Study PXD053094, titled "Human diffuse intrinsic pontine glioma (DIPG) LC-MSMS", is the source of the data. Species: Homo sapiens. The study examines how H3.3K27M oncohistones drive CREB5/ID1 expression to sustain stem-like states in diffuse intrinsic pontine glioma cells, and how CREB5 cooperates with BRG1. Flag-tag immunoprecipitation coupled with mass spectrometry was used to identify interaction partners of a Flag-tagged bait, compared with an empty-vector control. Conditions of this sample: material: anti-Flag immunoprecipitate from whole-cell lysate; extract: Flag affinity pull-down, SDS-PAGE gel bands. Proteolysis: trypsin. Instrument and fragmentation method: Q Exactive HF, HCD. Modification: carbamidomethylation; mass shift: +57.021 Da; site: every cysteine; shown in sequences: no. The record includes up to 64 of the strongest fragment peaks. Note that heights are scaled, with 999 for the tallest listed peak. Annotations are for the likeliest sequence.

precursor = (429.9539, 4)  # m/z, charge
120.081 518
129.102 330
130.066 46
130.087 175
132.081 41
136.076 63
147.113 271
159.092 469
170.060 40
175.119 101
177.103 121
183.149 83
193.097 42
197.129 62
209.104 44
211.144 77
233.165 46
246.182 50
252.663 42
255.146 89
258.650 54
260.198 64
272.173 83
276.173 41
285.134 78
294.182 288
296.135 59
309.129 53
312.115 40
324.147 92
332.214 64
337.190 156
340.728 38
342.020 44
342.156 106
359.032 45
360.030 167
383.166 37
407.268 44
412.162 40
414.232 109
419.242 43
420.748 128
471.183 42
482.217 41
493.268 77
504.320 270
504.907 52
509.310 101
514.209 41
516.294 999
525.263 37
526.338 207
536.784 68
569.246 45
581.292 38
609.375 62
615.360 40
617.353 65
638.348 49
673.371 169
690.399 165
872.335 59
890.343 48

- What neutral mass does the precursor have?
  The expression (m/z − 1.00728) × 4 evaluates to 1715.786 Da.

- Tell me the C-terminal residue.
  K (lysine).

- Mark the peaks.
  - y1 +K, 147.11
- y2 +F, 294.18
- y3 +I, 407.27
- y4 +P, 504.32
- y4^2, 252.66
- y5 +W, 690.40
- y6^2 +H, 414.23
- y8^2 +SA, 493.27
- y9^2 +S, 536.78
- y12^3 +HCE[Methyl], 504.91
- b3 +GFH, 342.16
- b8, 890.34
- b9^2 +H, 514.21
- y1-18, 129.10
- y1-17, 130.09
- y2-18, 276.17
- y5-17, 673.37
- y5-17^2, 337.19
- b3-18, 324.15
- b8-18, 872.34
- a2, 177.10
- internal PI-28, 183.15
- internal AH, 209.10
- internal PI, 211.14
- internal FH, 285.13
- internal SAH, 296.14
- internal SSAH, 383.17
- internal SAHW, 482.22
- immonium F, 120.08
- immonium W, 159.09

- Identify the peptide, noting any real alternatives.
  #1 GFHCE[Methyl]SSAHWPIFK (confidence 90%)

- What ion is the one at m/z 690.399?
  m/z 690.399 is y5: the last 5 residues (WPIFK), charge 1+.

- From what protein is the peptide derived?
  Eukaryotic translation initiation factor 3 subunit B (EIF3B, P55884), residues 417 to 430.